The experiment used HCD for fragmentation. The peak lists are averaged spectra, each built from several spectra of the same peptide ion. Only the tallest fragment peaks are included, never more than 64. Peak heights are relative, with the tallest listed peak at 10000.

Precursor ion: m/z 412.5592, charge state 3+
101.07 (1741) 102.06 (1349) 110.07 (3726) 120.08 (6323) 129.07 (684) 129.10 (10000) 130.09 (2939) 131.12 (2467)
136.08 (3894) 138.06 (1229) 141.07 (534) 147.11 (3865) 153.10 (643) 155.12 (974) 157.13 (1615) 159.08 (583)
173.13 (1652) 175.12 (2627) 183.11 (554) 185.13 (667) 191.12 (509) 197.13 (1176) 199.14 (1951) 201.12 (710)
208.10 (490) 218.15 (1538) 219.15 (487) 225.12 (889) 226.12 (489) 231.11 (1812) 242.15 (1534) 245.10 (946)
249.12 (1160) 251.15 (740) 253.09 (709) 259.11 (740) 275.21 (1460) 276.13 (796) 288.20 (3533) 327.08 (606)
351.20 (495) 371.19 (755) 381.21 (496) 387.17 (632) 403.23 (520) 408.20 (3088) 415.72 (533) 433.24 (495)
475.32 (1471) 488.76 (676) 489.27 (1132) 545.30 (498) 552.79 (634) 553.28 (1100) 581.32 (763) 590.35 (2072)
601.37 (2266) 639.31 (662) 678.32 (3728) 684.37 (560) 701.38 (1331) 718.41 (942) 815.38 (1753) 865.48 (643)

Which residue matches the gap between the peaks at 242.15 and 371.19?
The match is glutamate (E): gap 129.04, residue mass 129.04.

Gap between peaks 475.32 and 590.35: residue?
The gap comes to 115.03. The residue that fits is aspartate (D), residue mass 115.03.

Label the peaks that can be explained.
129.10 y1-H2O, 120.08 imm. F, 147.11 y1, 130.09 y1-NH3, 590.35 y5, 101.07 imm. Q, 242.15 b2, 475.32 y4, 275.21 y2, 102.06 imm. E, 701.38 y6-NH3, 553.28 y9-NH3²⁺, 718.41 y6, 225.12 b2-NH3, 371.19 b3, 488.76 y8-H2O²⁺, 865.48 y7, 552.79 y9-H2O²⁺, 433.24 y7²⁺, 351.20 y6-NH3²⁺

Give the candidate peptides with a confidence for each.
- LQEFQDSLKK (0.99)